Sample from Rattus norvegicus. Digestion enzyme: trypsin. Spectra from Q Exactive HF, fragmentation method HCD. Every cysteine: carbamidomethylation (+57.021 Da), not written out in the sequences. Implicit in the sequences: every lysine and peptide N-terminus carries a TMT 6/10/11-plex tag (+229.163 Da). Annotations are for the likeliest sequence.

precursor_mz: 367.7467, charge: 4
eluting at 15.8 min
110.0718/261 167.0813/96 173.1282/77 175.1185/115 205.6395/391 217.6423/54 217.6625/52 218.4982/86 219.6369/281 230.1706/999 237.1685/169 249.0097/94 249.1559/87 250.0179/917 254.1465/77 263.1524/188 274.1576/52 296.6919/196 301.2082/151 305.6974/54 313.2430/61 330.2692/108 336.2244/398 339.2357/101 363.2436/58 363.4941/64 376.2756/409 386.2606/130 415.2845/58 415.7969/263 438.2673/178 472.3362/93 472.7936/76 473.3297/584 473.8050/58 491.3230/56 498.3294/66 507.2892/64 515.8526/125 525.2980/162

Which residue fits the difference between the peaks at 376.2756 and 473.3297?
The peaks are 97.0541 apart, matching proline (P) with residue mass 97.0528.

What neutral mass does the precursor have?
The neutral mass is 1466.958 Da, from (m/z − 1.00728) × 4.

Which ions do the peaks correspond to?
y1	376.28
y2	473.33
y2^2	237.17
y3^2	415.80
y4^2	472.34
y5^2	515.85
b1	301.21
b2	438.27
b2^2	219.64
b3	525.30
b3^2	263.15
b5^2	498.33
b3-H2O	507.29
b3-H2O^2	254.15
precursor-H2O^4	363.24
precursor-NH3^4	363.49
immonium H	110.07
intact tag	230.17

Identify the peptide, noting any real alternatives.
AHSLKPK (confident)